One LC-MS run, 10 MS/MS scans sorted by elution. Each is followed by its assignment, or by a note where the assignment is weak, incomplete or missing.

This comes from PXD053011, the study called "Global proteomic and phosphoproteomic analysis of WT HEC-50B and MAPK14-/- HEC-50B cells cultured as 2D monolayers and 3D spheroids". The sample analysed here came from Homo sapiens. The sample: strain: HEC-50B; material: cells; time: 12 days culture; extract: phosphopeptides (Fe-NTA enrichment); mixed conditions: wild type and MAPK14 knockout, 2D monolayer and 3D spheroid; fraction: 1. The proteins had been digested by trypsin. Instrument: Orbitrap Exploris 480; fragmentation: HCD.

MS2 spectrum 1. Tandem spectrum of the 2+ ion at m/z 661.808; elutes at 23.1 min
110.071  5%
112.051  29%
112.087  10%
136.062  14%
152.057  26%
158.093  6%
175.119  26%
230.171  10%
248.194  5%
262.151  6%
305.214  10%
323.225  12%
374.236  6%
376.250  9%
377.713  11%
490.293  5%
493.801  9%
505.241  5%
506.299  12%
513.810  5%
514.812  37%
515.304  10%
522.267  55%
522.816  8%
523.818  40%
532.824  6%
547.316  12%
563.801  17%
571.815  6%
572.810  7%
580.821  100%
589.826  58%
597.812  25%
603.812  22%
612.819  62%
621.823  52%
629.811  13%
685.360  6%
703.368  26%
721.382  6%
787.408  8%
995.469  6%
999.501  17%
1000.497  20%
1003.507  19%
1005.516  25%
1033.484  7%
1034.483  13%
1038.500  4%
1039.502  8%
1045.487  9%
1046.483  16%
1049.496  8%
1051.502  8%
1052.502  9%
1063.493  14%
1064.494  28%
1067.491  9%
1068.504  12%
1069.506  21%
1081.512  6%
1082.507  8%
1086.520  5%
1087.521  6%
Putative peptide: [TMTpro]-AGGGSS[Phospho]PYSR 85%; else [TMTpro]-AGGGS[Phospho]SPYSR 15%
Formula: C46[13C]7H85N14[15N]2O21P; Intensity explained: 22%; Protein match: Cyclin-dependent kinase 13 (CDK13, Q14004); Protein positions: 344-353
Marked peaks, taking the likeliest candidate: 112.087: Imm-R-NH3 | 158.093: y1-NH3 | 175.119: y1 | 262.151: y2 | 305.214: tag ion | 376.250: b1 | 490.293: b3 | 505.241: y4-NH3 | 522.267: y4 | 547.316: b4 | 612.819: parent-H3PO4++ | 703.368: b6-H3PO4

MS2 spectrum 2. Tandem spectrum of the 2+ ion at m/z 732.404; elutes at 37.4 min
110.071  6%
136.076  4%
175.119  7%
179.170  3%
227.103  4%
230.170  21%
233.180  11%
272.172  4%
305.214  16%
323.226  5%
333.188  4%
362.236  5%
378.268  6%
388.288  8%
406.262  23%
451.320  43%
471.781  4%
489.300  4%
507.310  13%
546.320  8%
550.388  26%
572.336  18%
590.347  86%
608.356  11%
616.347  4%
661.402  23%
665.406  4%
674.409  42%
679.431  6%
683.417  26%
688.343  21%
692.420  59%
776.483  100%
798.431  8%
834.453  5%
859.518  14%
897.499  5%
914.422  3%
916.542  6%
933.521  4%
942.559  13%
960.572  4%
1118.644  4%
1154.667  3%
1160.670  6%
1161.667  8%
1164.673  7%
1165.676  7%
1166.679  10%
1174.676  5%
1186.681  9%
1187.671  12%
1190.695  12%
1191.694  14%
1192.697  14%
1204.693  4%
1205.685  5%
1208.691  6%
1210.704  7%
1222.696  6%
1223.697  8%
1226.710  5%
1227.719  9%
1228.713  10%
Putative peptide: [TMTpro]-TTT[Phospho]PEVK[TMTpro] 99%
Formula: C49[13C]14H109N10[15N]4O22P; Intensity explained: 44%; Protein match: Microtubule-associated protein 1B (MAP1B, P46821); Protein positions: 2303-2309
Marked peaks: 227.103: internal-PE | 305.214: tag ion | 378.268: a1 | 406.262: b1 | 451.320: y1 | 489.300: b2-H2O | 507.310: b2 | 550.388: y2 | 590.347: b3-H3PO4 | 679.431: y3 | 683.417: parent-H3PO4++ | 776.483: y4 | 859.518: y5-H3PO4 | 914.422: b5 | 960.572: y6-H3PO4

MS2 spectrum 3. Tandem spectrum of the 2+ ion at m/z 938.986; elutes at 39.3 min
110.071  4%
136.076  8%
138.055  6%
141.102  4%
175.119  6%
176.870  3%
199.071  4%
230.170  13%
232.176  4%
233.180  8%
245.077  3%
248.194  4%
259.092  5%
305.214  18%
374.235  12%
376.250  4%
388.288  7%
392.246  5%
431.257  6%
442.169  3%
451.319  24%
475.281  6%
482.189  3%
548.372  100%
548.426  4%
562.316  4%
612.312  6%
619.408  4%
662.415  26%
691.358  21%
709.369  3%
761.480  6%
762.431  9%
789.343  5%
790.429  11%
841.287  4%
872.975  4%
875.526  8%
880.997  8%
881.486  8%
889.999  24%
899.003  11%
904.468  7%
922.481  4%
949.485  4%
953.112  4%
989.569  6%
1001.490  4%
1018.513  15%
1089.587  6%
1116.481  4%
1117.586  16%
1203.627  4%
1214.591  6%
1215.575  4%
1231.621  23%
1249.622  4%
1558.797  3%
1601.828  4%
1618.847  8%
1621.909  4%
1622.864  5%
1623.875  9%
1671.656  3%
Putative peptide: [TMTpro]-ST[Phospho]SEVNNVNPK[TMTpro] 45%; else [TMTpro]-STS[Phospho]EVNNVNPK[TMTpro] 40%; else [TMTpro]-S[Phospho]TSEVNNVNPK[TMTpro] 15%
Protein match: Zinc finger protein 280D (ZNF280D, Q6N043); Protein positions: 179-189
Marked peaks, taking the likeliest candidate: 305.214: tag ion | 392.246: b1 | 451.319: y1 | 475.281: b2-H3PO4 | 548.372: y2 | 562.316: b3-H3PO4 | 662.415: y3 | 691.358: b4-H3PO4 | 761.480: y4 | 790.429: b5-H3PO4 | 875.526: y5 | 889.999: parent-H3PO4++ | 904.468: b6-H3PO4 | 989.569: y6 | 1018.513: b7-H3PO4 | 1116.481: b7 | 1117.586: b8-H3PO4 | 1231.621: b9-H3PO4

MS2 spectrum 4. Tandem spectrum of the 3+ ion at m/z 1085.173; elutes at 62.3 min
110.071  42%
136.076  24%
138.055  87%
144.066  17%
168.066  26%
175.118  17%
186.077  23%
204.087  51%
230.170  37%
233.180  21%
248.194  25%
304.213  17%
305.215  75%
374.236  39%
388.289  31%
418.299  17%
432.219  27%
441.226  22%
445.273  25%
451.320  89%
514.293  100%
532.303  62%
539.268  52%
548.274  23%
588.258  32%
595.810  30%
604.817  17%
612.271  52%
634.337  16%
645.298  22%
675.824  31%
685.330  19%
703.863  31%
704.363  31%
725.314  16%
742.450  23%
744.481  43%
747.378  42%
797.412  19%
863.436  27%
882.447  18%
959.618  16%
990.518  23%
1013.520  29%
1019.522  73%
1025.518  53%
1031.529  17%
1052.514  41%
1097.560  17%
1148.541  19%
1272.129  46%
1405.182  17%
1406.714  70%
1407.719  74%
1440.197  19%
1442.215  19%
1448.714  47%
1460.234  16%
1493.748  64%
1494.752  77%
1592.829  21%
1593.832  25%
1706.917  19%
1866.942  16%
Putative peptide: [TMTpro]-S[Phospho]AS[Phospho]PHDVDLC[Carbamidomethyl]LVSPC[Carbamidomethyl]EFEHRK[TMTpro] as its M+2 isotope 70%; else [TMTpro]-S[Phospho]ASPHDVDLC[Carbamidomethyl]LVS[Phospho]PC[Carbamidomethyl]EFEHRK[TMTpro] as its M+2 isotope 20%
Protein match: Microtubule-associated protein 1S (MAP1S, Q66K74); Protein positions: 729-749
Marked peaks, taking the likeliest candidate: 110.071: Imm-H | 304.213: y2++ | 305.215: tag ion | 445.273: b2-H3PO4 | 451.320: y1 | 588.258: b8-H3PO4++ | 612.271: b3-H3PO4 | 703.863: y8++ | 704.363: y8++ 13C | 744.481: y3 | 747.378: y9++ | 1406.714: y8 | 1407.719: y8 13C | 1493.748: y9 | 1494.752: y9 13C | 1592.829: y10 | 1593.832: y10 13C

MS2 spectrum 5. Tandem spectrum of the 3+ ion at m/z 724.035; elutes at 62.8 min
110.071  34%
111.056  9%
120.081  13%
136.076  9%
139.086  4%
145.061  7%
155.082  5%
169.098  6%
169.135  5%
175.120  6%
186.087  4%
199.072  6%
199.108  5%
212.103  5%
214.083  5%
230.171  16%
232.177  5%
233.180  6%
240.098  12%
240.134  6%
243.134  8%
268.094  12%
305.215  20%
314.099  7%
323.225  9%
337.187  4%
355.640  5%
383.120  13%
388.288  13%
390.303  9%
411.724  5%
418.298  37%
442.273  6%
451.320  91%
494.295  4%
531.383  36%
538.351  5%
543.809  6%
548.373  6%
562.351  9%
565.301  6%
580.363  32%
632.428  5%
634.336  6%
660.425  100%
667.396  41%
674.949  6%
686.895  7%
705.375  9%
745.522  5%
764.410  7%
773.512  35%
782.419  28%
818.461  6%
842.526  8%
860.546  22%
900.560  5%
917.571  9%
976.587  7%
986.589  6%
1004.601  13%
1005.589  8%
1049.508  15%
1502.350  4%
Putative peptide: [TMTpro]-ILELSGSSS[Phospho]EDSEK[TMTpro] as its M+1 isotope 60%; else [TMTpro]-ILELSGSS[Phospho]SEDSEK[TMTpro] as its M+1 isotope 35%; else [TMTpro]-ILELSGS[Phospho]SSEDSEK[TMTpro] as its M+1 isotope 5%
Protein match: DNA-dependent protein kinase catalytic subunit (PRKDC, P78527); Protein positions: 3359-3372
Marked peaks, taking the likeliest candidate: 145.061: internal-SG | 243.134: internal-LE | 305.215: tag ion | 390.303: a1 | 418.298: b1 | 451.320: y1 | 531.383: b2 | 562.351: y2-H2O | 580.363: y2 | 632.428: a3 | 660.425: b3 | 667.396: y3 | 764.410: y4-H2O | 773.512: b4 | 782.419: y4 | 842.526: b5-H2O | 860.546: b5 | 917.571: b6 | 986.589: b7-H2O | 1004.601: b7

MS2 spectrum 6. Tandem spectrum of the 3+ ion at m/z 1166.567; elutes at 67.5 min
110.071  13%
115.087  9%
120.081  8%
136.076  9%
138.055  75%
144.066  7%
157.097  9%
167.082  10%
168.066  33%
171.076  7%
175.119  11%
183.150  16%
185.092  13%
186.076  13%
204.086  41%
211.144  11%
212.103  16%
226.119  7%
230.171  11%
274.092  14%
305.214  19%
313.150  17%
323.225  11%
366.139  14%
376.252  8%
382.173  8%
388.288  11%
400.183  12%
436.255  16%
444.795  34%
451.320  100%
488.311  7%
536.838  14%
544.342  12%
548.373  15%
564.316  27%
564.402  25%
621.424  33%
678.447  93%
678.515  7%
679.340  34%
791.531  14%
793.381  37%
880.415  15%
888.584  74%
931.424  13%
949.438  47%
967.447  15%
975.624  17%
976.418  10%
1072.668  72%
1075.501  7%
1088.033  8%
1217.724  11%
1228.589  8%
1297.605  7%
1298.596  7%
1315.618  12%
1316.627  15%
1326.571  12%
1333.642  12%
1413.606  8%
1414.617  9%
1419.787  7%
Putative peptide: [TMTpro]-MQN[Deamidated]NS[Phospho]SPSISPNTSFTSDGSPSPLGGIK[TMTpro] as its M+1 isotope 80%; else [TMTpro]-MQNN[Deamidated]S[Phospho]SPSISPNTSFTSDGSPSPLGGIK[TMTpro] as its M+1 isotope 5%
Protein match: 5'-3' exoribonuclease 2 (XRN2, Q9H0D6); Protein positions: 466-493
Marked peaks, taking the likeliest candidate: 120.081: Imm-F | 157.097: internal-SP-CO | 167.082: internal-SP-H2O | 183.150: internal-PL-CO | 185.092: internal-SP | 211.144: internal-PL | 212.103: internal-PN | 305.214: tag ion | 313.150: internal-PNT | 400.183: internal-SPNT | 436.255: b1 | 444.795: y6++ | 451.320: y1 | 488.311: y7++ | 536.838: y8++ | 564.316: b2 | 564.402: y2 | 621.424: y3 | 678.447: y4 | 679.340: b3 | 791.531: y5 | 793.381: b4 | 888.584: y6 | 949.438: b6-H3PO4 | 975.624: y7 | 1072.668: y8 | 1326.571: b9-H2O | 1333.642: b10-H3PO4 | 1413.606: b10-H2O | 1414.617: b10-H2O 13C

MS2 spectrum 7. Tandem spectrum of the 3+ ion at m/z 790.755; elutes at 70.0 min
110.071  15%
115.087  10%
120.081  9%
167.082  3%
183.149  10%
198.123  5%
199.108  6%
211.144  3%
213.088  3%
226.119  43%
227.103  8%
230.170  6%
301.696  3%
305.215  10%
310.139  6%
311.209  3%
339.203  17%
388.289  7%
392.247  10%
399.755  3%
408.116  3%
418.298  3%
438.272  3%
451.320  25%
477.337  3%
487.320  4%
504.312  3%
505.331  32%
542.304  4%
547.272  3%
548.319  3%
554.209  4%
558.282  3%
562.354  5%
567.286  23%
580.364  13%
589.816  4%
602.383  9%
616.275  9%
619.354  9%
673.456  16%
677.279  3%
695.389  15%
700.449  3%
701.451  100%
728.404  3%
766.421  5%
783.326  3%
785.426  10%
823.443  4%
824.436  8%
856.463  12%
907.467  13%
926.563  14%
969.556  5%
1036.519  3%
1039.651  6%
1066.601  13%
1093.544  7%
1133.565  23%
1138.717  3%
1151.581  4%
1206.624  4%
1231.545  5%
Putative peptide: [TMTpro]-SLPVPQLVPET[Phospho]EDEK[TMTpro] as its M+1 isotope 99%
Formula: C90[13C]14H172N19[15N]4O36P; Intensity explained: 71%; Protein match: Cytosolic acyl coenzyme A thioester hydrolase (ACOT7, O00154); Protein positions: 341-355
Marked peaks: 183.149: internal-LP-CO | 198.123: internal-PQ-CO | 199.108: internal-PE-CO | 211.144: internal-LP | 226.119: internal-PQ | 227.103: internal-PE | 305.215: tag ion | 339.203: internal-PQL | 392.247: b1 | 408.116: internal-PET[Phospho] | 438.272: internal-VPQL | 451.320: y1 | 477.337: a2 | 487.320: b2-H2O | 505.331: b2 | 562.354: y2-H2O | 567.286: y7-H3PO4++ | 580.364: y2 | 602.383: b3 | 616.275: y7++ | 673.456: a4 | 695.389: y3 | 701.451: b4 | 824.436: y4 | 907.467: y5-H3PO4 | 926.563: b6 | 1036.519: y6-H3PO4 | 1039.651: b7 | 1133.565: y7-H3PO4 | 1138.717: b8 | 1231.545: y7

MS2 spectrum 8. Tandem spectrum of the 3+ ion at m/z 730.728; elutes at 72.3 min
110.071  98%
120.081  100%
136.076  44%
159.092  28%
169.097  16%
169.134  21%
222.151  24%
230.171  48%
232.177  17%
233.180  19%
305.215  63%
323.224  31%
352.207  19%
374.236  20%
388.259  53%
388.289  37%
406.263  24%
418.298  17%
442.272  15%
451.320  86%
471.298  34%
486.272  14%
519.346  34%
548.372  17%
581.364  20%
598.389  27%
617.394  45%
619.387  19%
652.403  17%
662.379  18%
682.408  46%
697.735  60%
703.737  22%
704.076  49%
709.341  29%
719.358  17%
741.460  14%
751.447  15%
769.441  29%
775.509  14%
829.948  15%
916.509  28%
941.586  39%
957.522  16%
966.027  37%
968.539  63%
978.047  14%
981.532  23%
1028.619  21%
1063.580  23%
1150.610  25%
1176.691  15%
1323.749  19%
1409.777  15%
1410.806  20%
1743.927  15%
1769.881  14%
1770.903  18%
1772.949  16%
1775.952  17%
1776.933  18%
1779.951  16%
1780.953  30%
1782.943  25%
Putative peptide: [TMTpro]-TLYSFFSPS[Phospho]PARK[TMTpro] as its M+1 isotope 98%
Formula: C87[13C]14H156N19[15N]4O28P; Intensity explained: 40%; Protein match: Uracil-DNA glycosylase (UNG, P13051); Protein positions: 6-18
Marked peaks: 120.081: Imm-F | 136.076: Imm-Y | 305.215: tag ion | 388.259: y4++ | 406.263: b1 | 451.320: y1 | 471.298: y6-H3PO4++ | 519.346: b2 | 682.408: b3 | 697.735: parent-H3PO4+++ | 769.441: b4 | 775.509: y4 | 916.509: b5 | 941.586: y6-H3PO4 | 1028.619: y7-H3PO4 | 1063.580: b6 | 1150.610: b7 | 1409.777: y10-H3PO4

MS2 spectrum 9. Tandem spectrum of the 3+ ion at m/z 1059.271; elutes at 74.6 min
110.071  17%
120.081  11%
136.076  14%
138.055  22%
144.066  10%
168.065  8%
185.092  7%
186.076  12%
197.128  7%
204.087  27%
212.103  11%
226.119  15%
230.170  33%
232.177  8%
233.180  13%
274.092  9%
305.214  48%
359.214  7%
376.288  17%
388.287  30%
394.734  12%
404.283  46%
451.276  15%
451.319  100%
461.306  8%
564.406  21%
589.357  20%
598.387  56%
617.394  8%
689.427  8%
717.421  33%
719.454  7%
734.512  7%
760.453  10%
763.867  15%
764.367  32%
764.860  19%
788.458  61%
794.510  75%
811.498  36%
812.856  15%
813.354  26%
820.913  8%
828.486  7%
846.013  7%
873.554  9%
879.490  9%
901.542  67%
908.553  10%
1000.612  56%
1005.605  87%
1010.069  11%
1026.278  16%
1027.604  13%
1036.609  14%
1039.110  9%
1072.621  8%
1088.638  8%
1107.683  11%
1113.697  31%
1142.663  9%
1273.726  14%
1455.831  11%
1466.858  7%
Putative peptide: [TMTpro]-VGQQAIVLC[Carbamidomethyl]IS[Phospho]PSK[TMTpro]PNPVFK[TMTpro] as its M+1 isotope 98%
Formula: C123[13C]21H240N29[15N]6O39PS; Intensity explained: 65%; Protein match: Nuclear respiratory factor 1 (NRF1, Q16656); Protein positions: 126-145
Marked peaks: 120.081: Imm-F | 185.092: internal-PS | 197.128: internal-PV | 212.103: internal-PN | 305.214: tag ion | 376.288: a1 | 404.283: b1 | 451.319: y1 | 461.306: b2 | 589.357: b3 | 598.387: y2 | 617.394: internal-PSK[TMTpro] | 689.427: a4 | 717.421: b4 | 719.454: y7++ | 788.458: b5 | 794.510: y4 | 811.498: y9++ | 828.486: internal-PSK[TMTpro]PN | 846.013: y10-H3PO4++ | 901.542: b6 | 908.553: y5 | 1000.612: b7 | 1005.605: y6 | 1026.278: parent-H3PO4+++ | 1036.609: b14-H3PO4++ | 1039.110: y13-H3PO4++ | 1088.638: y14-H3PO4++ | 1113.697: b8 | 1273.726: b9 | 1455.831: b11-H3PO4

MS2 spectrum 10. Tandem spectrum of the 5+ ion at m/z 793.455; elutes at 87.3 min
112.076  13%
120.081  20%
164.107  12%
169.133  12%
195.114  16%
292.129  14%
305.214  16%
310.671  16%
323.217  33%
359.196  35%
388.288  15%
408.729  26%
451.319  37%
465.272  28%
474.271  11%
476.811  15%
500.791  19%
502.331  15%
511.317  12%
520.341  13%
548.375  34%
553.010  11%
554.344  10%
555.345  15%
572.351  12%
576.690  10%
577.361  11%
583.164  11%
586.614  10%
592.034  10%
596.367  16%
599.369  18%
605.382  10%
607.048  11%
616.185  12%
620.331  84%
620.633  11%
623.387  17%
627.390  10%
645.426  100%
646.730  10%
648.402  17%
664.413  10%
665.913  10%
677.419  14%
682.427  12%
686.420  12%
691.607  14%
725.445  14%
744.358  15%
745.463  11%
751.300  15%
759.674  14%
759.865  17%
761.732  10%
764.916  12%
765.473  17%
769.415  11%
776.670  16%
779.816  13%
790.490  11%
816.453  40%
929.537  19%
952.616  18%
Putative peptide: [TMTpro]-NSNPVIAELSQAINSGTLLSK[TMTpro]PS[Phospho]PPLPPK[TMTpro] as its M+1 isotope 60%; else [TMTpro]-NSNPVIAELSQAINS[Phospho]GTLLSK[TMTpro]PSPPLPPK[TMTpro] as its M+1 isotope 15%; else [TMTpro]-NSNPVIAELSQAINSGTLLS[Phospho]K[TMTpro]PSPPLPPK[TMTpro] as its M+1 isotope 5%; else [TMTpro]-NSNPVIAELSQAINSGT[Phospho]LLSK[TMTpro]PSPPLPPK[TMTpro] as its M+1 isotope 5%
Protein match: Phosphatase and actin regulator 4 (PHACTR4, Q8IZ21); Protein positions: 269-297
Marked peaks, taking the likeliest candidate: 305.214: tag ion | 323.217: y3++ | 451.319: y1 | 476.811: y6++ | 511.317: y7-H3PO4++ | 548.375: y2 | 620.331: b3 | 645.426: y3 | 816.453: b5 | 929.537: b6 | 952.616: y6